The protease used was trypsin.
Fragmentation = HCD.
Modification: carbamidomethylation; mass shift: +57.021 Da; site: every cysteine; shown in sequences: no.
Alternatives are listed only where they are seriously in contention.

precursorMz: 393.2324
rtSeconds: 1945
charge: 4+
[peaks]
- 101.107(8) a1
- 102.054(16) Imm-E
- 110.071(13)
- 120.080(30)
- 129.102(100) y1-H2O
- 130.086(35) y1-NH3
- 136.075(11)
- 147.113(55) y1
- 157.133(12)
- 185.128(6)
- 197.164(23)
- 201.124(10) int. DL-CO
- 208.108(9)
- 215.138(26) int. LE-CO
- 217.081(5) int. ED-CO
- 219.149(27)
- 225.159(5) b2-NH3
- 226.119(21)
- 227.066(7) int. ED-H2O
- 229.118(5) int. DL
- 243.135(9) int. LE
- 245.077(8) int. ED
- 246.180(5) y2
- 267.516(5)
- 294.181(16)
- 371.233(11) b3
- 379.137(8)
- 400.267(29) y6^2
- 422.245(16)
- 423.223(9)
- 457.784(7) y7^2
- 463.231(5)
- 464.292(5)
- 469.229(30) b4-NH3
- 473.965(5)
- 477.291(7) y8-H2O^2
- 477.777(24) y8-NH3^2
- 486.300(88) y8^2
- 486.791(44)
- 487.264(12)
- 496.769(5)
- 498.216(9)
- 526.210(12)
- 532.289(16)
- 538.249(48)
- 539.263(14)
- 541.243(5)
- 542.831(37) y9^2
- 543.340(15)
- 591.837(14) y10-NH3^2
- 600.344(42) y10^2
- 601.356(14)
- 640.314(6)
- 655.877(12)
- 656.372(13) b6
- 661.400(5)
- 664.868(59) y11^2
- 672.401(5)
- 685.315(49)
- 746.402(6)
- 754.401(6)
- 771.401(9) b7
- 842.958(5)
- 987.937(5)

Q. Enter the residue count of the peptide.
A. Residue count: 13.

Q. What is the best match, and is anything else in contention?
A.
- KLEDLGDLRRQVK | 99%

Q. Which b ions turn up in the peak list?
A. b3, b6 and b7.

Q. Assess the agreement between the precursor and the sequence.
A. The calculated m/z equals 393.2322; accordingly, the error equals +0.4 ppm.